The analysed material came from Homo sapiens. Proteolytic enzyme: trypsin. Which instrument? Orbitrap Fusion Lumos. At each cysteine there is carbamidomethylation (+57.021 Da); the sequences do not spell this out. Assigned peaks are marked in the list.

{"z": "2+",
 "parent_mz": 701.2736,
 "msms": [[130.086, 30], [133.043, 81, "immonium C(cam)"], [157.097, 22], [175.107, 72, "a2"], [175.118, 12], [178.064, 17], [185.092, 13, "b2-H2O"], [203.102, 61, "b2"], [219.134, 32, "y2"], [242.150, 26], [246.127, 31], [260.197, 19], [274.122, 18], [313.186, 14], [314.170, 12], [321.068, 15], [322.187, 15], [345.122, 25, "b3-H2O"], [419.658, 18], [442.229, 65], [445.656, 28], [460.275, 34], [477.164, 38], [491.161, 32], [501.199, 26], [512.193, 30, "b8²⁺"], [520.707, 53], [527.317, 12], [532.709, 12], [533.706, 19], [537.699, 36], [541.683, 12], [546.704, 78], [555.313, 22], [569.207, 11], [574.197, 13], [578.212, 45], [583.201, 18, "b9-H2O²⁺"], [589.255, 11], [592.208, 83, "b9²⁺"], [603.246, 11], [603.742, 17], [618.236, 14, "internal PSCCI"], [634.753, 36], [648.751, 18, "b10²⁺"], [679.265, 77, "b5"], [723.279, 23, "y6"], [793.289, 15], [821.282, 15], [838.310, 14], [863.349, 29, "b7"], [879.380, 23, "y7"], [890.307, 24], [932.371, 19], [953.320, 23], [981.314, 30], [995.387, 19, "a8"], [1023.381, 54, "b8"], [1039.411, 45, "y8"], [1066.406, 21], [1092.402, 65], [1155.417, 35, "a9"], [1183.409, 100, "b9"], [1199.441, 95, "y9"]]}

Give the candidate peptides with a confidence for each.
TTCCRPSCCIS (confidence 0.99)